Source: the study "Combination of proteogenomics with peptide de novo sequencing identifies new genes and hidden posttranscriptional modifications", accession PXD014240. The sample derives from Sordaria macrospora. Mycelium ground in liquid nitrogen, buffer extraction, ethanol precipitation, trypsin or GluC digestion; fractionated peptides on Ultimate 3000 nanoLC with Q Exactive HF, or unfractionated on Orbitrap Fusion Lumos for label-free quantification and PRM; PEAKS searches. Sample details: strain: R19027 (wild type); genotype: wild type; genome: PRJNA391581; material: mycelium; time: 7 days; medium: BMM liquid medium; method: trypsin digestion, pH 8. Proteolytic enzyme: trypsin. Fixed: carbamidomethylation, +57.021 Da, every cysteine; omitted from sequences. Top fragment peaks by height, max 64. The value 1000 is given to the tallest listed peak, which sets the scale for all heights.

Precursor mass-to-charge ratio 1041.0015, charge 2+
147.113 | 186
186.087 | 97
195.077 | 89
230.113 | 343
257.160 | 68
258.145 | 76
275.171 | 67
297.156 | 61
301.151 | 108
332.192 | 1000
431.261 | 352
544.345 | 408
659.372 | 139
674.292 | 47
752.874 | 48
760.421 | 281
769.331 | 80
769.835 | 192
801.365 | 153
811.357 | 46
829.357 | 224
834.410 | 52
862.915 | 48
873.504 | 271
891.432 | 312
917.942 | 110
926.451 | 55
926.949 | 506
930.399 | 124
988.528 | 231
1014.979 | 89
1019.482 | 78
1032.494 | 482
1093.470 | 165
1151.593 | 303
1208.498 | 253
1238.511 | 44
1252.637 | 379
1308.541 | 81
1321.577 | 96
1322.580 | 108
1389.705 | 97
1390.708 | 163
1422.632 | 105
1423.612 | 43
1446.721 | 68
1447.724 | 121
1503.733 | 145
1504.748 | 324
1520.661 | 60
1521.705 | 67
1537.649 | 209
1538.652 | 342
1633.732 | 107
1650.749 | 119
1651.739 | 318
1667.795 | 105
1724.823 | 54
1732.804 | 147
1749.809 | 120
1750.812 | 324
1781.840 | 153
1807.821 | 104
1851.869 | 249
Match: TQAGGYGGHTYDITDLVGQK
Confidence in the match: firm
Mass error: +1.1 ppm | Share of listed intensity explained: 69% | Backbone bonds with an ion: 16 of 19 | Protein: Exo-1,4-beta-D-glucosaminidase (SMACR_05835, A0A8S8ZJT7) | Protein's organism: Sordaria macrospora | Order taken from the database: T1-Q2, G4-Y6
Ions assigned:
332.19 y3
1032.49 p-NH3 2+
544.35 y5
1252.64 y11
431.26 y4
230.11 b2
1538.65 b15 isotope
1151.59 y10
760.42 y7
873.50 y8
1208.50 b12
1851.87 y18
988.53 y9
829.36 b9
1537.65 b15
147.11 y1
1093.47 b11
1390.71 y12 isotope
801.37 a9
1503.73 y14
659.37 y6
930.40 b10
1749.81 b17
1650.75 b16
917.94 y18-NH3 2+
1322.58 b13 isotope
301.15 b3
1422.63 b14
1389.71 y12
186.09 int GQ
1321.58 b13
769.33 b15 2+
258.15 y2-NH3
257.16 y2-H2O
1446.72 y13
275.17 y2
926.45 y18 2+
674.29 b8-H2O